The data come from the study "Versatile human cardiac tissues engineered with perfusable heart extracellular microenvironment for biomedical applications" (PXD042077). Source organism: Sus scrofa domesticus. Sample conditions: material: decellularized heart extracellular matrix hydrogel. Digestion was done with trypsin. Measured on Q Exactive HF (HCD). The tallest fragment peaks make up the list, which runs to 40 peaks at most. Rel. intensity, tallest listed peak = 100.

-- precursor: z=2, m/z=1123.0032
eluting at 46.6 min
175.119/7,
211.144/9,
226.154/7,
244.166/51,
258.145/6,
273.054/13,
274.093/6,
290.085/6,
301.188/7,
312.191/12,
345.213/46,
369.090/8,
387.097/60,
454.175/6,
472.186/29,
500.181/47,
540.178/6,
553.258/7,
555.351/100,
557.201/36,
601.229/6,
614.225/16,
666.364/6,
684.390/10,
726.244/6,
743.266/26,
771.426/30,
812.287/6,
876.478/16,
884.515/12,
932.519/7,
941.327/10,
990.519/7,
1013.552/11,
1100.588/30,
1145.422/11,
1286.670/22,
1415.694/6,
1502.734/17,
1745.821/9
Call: C[Pyro-carbamidomethyl]ENLGGESEWSEISEPITPK
How sure: favoured, 75%
Measured neutral mass: 2243.992 Da
Fragment annotation: 244.17 y2; 345.21 y3; 555.35 y5; 684.39 y6; 771.43 y7; 884.52 y8; 1013.55 y9; 1100.59 y10; 1286.67 y11; 1415.69 y12; 1502.73 y13; 1745.82 y16; 273.05 b2; 387.10 b3; 500.18 b4; 557.20 b5; 614.23 b6; 743.27 b7; 1145.42 b10; 226.15 y2-H2O; 369.09 b3-H2O; 540.18 b5-NH3; 726.24 b7-NH3; 812.29 b8-H2O; 941.33 b9-H2O; 472.19 a4; 211.14 internal PI; 312.19 internal PIT